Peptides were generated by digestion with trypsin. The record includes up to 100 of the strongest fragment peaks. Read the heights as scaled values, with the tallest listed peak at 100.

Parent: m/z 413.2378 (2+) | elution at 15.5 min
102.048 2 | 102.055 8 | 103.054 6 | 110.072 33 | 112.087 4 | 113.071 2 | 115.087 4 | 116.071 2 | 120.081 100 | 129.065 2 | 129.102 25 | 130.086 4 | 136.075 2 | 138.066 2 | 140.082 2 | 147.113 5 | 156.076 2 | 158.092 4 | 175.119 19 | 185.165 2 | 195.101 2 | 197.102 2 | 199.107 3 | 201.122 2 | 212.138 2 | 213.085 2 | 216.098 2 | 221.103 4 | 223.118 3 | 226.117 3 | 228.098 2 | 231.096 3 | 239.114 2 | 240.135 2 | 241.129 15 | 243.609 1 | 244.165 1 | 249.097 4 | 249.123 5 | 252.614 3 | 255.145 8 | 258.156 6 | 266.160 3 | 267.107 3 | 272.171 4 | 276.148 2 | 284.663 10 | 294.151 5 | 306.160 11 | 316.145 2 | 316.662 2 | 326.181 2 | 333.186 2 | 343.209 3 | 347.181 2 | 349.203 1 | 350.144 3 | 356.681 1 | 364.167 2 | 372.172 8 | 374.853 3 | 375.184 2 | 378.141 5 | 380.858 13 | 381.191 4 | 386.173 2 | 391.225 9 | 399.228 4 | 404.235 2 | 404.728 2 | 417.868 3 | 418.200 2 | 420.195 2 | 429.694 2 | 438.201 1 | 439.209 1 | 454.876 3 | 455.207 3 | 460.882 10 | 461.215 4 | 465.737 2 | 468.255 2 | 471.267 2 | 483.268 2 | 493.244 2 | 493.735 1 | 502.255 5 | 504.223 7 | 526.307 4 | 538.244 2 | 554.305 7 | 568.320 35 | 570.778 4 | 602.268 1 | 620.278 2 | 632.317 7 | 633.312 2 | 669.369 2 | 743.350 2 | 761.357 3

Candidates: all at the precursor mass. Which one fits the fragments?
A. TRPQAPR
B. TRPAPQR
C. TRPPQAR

TRPQAPR, option A.

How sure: confident, 99%
Fragment assignments: Imm-R-NH3 (112.087) | y1-NH3 (158.092) | y1 (175.119) | b2-NH3 (241.129) | y2-NH3 (255.145) | b2 (258.156) | y2 (272.171) | y5-NH3^2 (276.148) | y5^2 (284.663) | b6^2 (326.181) | y3 (343.209) | precursor-H2O^2 (404.235) | precursor-NH3^2 (404.728) | y4 (471.267) | b4 (483.268) | a5 (526.307) | b5 (554.305) | y5 (568.320)